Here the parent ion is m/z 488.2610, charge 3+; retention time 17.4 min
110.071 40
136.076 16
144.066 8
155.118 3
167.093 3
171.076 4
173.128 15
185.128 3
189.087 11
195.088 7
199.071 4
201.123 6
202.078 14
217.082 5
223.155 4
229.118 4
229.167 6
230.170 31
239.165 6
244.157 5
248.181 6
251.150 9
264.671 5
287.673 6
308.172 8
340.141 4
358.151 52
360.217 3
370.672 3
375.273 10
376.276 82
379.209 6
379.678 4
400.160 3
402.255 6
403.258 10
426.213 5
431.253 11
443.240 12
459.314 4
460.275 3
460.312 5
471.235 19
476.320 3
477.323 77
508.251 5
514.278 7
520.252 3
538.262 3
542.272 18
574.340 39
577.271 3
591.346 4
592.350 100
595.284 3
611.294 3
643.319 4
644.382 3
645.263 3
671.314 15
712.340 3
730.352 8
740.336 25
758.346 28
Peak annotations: 592.350 -> y3 | 376.276 -> y1 | 477.323 -> y2 | 358.151 -> b3 | 110.071 -> imm(H) | 574.340 -> y3-18 | 230.170 -> cleaved tag | 758.346 -> b7 | 740.336 -> b7-18 | 471.235 -> b4 | 542.272 -> b5 | 136.076 -> imm(Y) | 671.314 -> b6 | 173.128 -> internal SI-28 | 443.240 -> a4 | 189.087 -> internal ES-28 | 251.150 -> internal HL | 730.352 -> a7 | 308.172 -> internal GHL | 195.088 -> internal GH | 514.278 -> a5 | 239.165 -> y2^2 | 379.209 -> internal GHLA | 201.123 -> internal SI | 287.673 -> y3-18^2 | 217.082 -> internal ES | 643.319 -> a6 | 223.155 -> internal HL-28 | 199.071 -> internal ES-18 | 229.118 -> internal ID | 459.314 -> y2-18 | 340.141 -> b3-18 | 379.678 -> b7^2 | 167.093 -> internal GH-28 | 185.128 -> internal LA | 370.672 -> b7-18^2
Putative peptide: YGHLAESIDTK[TMT6plex]
Chance of being right: 99%
Next best: n/a
Modifications: a TMT 6/10/11-plex tag on K11
Theoretical neutral mass: 1461.7666 Da
Share of listed intensity explained: 83%
Cleavages seen: 8 of 10
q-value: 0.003
Precursor neutral mass: 1461.761 Da

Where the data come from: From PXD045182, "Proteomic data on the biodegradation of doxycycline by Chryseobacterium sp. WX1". The sample was obtained from Chryseobacterium sp. P567. Experimental condition: strain: WX1; material: cells; time: 24 h; medium: doxycycline degradation medium. Protease for the digest: trypsin. Recorded with HCD fragmentation (instrument: Orbitrap Exploris 480).